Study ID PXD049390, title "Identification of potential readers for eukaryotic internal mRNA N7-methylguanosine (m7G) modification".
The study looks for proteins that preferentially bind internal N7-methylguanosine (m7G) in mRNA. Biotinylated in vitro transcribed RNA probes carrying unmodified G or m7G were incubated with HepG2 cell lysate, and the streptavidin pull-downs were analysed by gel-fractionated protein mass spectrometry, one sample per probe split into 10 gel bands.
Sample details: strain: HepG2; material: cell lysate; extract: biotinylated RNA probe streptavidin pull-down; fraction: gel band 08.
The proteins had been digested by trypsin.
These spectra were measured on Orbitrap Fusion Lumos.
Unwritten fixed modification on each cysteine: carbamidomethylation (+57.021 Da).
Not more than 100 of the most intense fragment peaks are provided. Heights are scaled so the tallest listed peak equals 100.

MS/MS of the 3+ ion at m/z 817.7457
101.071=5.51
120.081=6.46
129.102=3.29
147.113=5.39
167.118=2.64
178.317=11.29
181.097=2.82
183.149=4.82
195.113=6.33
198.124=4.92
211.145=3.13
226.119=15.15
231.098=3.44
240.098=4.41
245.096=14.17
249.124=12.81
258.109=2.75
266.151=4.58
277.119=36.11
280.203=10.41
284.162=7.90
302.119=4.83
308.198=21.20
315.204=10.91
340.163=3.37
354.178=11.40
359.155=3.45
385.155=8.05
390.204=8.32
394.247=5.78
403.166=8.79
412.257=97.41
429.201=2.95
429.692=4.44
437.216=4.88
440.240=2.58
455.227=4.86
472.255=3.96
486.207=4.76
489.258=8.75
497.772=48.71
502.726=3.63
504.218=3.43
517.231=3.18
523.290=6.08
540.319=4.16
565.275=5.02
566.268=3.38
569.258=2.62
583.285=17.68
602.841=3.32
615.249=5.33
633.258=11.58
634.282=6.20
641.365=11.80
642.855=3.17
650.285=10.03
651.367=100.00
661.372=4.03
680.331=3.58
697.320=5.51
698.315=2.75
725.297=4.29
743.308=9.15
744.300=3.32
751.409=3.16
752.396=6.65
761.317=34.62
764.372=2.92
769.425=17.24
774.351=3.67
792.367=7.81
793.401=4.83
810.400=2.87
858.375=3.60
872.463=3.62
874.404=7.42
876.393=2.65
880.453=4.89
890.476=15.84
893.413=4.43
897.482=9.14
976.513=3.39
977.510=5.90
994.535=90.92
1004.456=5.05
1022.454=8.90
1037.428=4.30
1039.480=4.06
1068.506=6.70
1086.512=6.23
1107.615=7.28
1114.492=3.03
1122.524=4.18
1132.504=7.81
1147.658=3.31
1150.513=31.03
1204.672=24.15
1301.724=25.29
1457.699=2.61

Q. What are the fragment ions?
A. [(101.07, "imm Q"), (120.08, "imm F"), (129.10, "y1-H2O"), (147.11, "y1"), (167.12, "int PP-CO"), (183.15, "int LP-CO"), (195.11, "int PP"), (198.12, "int QP-CO"), (211.15, "int LP"), (226.12, "int QP"), (231.10, "int TE"), (240.10, "int EQ-H2O"), (245.10, "int PM[Oxidation]"), (249.12, "a2"), (258.11, "int EQ"), (266.15, "int PPA"), (277.12, "b2"), (302.12, "int PM[Oxidation]G"), (308.20, "int PPL"), (315.20, "y3"), (354.18, "int PQQ"), (359.16, "int TEQ"), (390.20, "b3"), (394.25, "y4-H2O"), (403.17, "int PM[Oxidation]GT"), (412.26, "y4"), (440.24, "y8-H2O++"), (455.23, "int PQQT"), (489.26, "y9-NH3++"), (497.77, "y9++"), (504.22, "int PM[Oxidation]GTT"), (523.29, "y5-NH3"), (540.32, "y5"), (583.29, "int PQQTQ"), (602.84, "y11++"), (633.26, "int PM[Oxidation]GTTE"), (641.37, "y6"), (642.86, "y12-NH3++"), (651.37, "y12++"), (661.37, "int PPLPQQ"), (751.41, "y7-H2O"), (752.40, "y7-NH3"), (764.37, "a7"), (769.43, "y7"), (774.35, "b7-H2O"), (792.37, "b7"), (880.45, "y8-NH3"), (893.41, "b8"), (897.48, "y8"), (977.51, "y9-NH3"), (994.54, "y9"), (1022.45, "b9"), (1086.51, "b10-CH4SO"), (1107.62, "y10"), (1122.52, "a10"), (1132.50, "b10-H2O"), (1150.51, "b10"), (1204.67, "y11"), (1301.72, "y12"), (1457.70, "b13")]

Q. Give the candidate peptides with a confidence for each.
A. FELPM[Oxidation]GTTEQPPLPQQTQPPAK, probability 99%

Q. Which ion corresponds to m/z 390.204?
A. Ion b3 is the peak at m/z 390.204: the first 3 residues (FEL), charge 1+.

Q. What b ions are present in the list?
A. b2, b3, b7, b8, b9, b10 and b13.

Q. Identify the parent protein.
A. Cleavage and polyadenylation specificity factor subunit 4 (CPSF4, O95639), residues 169 to 190.

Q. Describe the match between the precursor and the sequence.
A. The calculated value is m/z 817.7457, and the resulting error is 0.0 ppm.